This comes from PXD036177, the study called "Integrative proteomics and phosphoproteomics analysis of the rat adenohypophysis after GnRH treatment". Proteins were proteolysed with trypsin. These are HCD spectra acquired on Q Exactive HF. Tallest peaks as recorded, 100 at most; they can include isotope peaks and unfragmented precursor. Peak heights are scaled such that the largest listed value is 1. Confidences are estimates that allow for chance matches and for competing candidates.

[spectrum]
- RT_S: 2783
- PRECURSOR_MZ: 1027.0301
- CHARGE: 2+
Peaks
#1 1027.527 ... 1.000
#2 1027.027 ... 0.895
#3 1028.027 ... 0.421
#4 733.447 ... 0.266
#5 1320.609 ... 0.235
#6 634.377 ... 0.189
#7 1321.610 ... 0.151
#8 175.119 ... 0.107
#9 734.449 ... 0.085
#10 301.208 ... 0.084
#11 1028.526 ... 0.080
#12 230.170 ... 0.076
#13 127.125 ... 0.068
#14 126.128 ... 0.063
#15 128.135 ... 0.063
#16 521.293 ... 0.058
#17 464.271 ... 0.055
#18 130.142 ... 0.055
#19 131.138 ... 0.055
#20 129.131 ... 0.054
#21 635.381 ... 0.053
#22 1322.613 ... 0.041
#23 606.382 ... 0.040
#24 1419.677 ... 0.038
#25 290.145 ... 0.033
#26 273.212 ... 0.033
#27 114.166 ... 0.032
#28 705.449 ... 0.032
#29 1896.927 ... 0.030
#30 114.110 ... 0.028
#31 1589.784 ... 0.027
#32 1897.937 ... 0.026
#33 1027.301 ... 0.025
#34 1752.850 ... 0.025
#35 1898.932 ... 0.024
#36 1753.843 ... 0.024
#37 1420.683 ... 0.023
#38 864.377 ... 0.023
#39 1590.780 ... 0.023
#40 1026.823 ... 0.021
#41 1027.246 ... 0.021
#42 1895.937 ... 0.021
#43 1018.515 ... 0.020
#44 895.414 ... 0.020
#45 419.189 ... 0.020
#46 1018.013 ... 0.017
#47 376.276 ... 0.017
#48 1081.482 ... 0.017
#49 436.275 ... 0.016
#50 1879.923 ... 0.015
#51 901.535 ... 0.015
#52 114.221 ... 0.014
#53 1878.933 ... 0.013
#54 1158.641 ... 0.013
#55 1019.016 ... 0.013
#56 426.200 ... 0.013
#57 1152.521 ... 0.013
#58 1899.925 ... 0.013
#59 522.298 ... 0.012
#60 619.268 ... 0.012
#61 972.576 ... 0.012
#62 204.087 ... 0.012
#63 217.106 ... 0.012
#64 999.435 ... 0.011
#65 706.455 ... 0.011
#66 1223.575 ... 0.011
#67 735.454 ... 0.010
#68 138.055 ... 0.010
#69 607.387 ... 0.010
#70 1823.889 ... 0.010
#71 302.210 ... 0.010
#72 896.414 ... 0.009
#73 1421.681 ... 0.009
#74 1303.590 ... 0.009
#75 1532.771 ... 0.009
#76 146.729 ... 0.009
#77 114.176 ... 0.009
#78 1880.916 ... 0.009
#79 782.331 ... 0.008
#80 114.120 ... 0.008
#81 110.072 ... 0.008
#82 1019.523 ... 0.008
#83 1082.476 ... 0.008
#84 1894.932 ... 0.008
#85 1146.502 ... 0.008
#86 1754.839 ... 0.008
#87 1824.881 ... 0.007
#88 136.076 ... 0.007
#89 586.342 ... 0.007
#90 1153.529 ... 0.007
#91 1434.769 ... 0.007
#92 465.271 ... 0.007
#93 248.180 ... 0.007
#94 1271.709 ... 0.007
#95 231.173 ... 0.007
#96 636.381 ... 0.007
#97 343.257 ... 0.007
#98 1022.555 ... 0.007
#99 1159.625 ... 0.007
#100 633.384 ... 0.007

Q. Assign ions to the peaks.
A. 175.119 y1+ | 290.145 y2+ | 419.189 y3+ | 619.268 y5+ | 782.331 y6+ | 895.414 y7+ | 1081.482 y9+ | 1152.521 y10+ | 1320.609 y12+ | 1419.677 y13+ | 1532.771 y14+ | 1589.784 y15+ | 1752.850 y16+ | 301.208 b1+ | 464.271 b2+ | 521.293 b3+ | 634.377 b4+ | 733.447 b5+ | 901.535 b7+ | 972.576 b8+ | 1158.641 b10+ | 1271.709 b11+ | 1878.933 b16+ | 1303.590 y12-NH3+ | 273.212 a1+ | 436.275 a2+ | 606.382 a4+ | 705.449 a5+ | 1018.013 prec-H2O++ | 1027.027 prec++ | 426.200 internal PAAGE | 136.076 imm. Y | 230.170 intact tag | 126.128 tag reporter | 127.125 tag reporter | 128.135 tag reporter | 129.131 tag reporter | 130.142 tag reporter | 131.138 tag reporter | 231.173 intact tag iso1 | 302.210 b1+ iso1 | 465.271 b2+ iso1 | 522.298 b3+ iso1 | 607.387 a4+ iso1 | 635.381 b4+ iso1 | 636.381 b4+ iso2 | 706.455 a5+ iso1 | 734.449 b5+ iso1 | 735.454 b5+ iso2 | 896.414 y7+ iso1 | 1018.515 prec-H2O++ iso1 | 1019.016 prec-H2O++ iso2 | 1019.523 prec-H2O++ iso3 | 1027.527 prec++ iso1 | 1028.027 prec++ iso2 | 1028.526 prec++ iso3 | 1082.476 y9+ iso1 | 1153.529 y10+ iso1 | 1321.610 y12+ iso1 | 1322.613 y12+ iso2 | 1420.683 y13+ iso1 | 1421.681 y13+ iso2 | 1590.780 y15+ iso1 | 1753.843 y16+ iso1 | 1754.839 y16+ iso2 | 1879.923 b16+ iso1 | 1880.916 b16+ iso2

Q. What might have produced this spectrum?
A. (+229.16)-AYGLVPAAGELYAEEDR
ID confidence: almost certain

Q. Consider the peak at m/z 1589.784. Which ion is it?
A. The identity of the m/z 1589.784 peak is y15+: the last 15 residues (GLVPAAGELYAEEDR), charge 1+.

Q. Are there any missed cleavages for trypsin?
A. No, none.